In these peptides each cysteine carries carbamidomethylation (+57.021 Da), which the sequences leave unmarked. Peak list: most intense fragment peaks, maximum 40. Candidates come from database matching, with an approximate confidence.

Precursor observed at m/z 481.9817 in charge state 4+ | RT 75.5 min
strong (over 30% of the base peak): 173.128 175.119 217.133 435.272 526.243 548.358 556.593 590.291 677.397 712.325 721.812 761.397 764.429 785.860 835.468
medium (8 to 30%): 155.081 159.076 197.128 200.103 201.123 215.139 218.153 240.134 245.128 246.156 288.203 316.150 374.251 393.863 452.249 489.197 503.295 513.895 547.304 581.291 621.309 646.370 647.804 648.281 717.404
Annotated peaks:
m/z 240.134: b3-H2O
m/z 374.251: y3
m/z 393.863: y9+++
m/z 489.197: int PFED
m/z 503.295: y4
m/z 556.593: y13+++
m/z 581.291: y9-H2O++
m/z 590.291: y9++
m/z 647.804: y10++
m/z 712.325: y11++
m/z 761.397: y6-H2O
m/z 785.860: y12++
ID: GSLPFEDERDFEEARK (90%)
Modifications: none
Chemical formula: C83H125N23O30
Error: +0.7 ppm
Backbone bonds with an ion: 7 of 15
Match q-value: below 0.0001
Protein's organism: Ruegeria pomeroyi

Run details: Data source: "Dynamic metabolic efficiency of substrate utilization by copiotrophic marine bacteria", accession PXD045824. Organisms in this study: Alteromonas macleodii and Ruegeria pomeroyi DSS-3. Sample conditions: strain: DSS-3; material: cells; medium: glucose + acetate. Proteins were proteolysed with trypsin. Instrument used: Orbitrap Fusion.